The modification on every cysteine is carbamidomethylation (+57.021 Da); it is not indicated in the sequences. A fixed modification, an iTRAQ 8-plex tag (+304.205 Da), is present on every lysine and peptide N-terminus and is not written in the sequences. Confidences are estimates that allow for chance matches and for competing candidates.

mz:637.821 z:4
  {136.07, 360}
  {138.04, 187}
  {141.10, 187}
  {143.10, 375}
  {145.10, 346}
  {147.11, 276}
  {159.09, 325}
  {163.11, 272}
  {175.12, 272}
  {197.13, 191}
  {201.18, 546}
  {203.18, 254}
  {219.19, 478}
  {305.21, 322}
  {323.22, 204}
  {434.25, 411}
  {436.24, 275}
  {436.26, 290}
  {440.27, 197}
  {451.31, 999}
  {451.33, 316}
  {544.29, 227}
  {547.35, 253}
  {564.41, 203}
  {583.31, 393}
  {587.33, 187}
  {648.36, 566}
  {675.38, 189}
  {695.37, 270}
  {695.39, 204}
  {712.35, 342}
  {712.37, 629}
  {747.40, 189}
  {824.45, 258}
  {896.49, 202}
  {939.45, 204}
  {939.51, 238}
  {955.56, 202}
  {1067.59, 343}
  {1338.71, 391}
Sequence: ELAYDQWASIPVSGMRPPAR [0.90]
Modifications: only the fixed ones | Formula: C107[13C]7H178N31[15N]O32S | Calculated monoisotopic mass: 2547.3211 Da | Matched intensity: 27% | Bonds covered: 8 of 19 | Source protein: Acyl-CoA-binding domain-containing protein (Ahy_B09g098559, A0A444XRI9) | Measured neutral mass: 2547.255 Da
Peaks accounted for:
175.12,y1
440.27,y4
436.24,y8^2
1067.59,y10
1338.71,y13
434.25,b1
547.35,b2
896.49,b5
136.07,immonium Y
159.09,immonium W
305.21,tag ion

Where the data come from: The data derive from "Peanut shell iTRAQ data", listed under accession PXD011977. Sample origin: Arachis hypogaea. Sample conditions: run type: fraction series; material: shell; extract: high-pH reversed-phase peptide fraction; itraq channels: mixed treatment conditions. Enzyme: trypsin. The experiment used TripleTOF 5600 as its mass spectrometer.